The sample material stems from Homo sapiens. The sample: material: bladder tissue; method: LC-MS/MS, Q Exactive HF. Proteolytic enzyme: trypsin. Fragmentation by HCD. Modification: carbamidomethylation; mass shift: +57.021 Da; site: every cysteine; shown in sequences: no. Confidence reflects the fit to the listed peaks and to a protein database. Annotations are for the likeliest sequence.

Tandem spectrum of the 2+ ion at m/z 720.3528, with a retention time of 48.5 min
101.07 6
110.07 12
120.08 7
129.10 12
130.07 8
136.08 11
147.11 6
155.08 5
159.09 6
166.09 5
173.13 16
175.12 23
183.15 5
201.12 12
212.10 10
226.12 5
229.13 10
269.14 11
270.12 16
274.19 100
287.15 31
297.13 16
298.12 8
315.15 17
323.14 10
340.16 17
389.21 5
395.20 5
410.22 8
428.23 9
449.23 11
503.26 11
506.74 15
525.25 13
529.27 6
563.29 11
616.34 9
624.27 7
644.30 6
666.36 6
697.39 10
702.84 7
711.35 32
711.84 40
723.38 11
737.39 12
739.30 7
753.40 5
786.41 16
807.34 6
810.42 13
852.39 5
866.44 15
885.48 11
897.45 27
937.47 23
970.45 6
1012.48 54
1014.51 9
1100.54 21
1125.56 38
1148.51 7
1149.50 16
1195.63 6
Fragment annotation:
mz,ion
175.12,y1+ +R
274.19,y2+ +V
389.21,y3+ +D
503.26,y4+ +N
616.34,y5+ +I
753.40,y6+ +H
810.42,y7+ +G
897.45,y8+ +S
449.23,y8++
1012.48,y9+ +N(+0.98)
506.74,y9++
1125.56,y10+ +L
563.29,y10++
315.15,b2+ +QW
428.23,b3+ +L
297.13,b2-H2O+
298.12,b2-NH3+
410.22,b3-H2O+
525.25,b4-H2O+
807.34,b7-NH3+
1148.51,b10-H2O+
1149.50,b10-NH3+
101.07,a1+
287.15,a2+
711.35,p-H2O++
711.84,p-NH3++
395.20,int(SGHI)
110.07,immonium H
159.09,immonium W
First choice: QWLN(+0.98)SGHINDVR (99%)
PTMs: deamidation on N4; Chemical formula: C62H94N20O20; Calculated mass: 1438.6953 Da; Precursor mass error: -3.0 ppm; Backbone bonds with an ion: 10 of 11; Taxon: Homo sapiens; Neutral mass: 1438.691 Da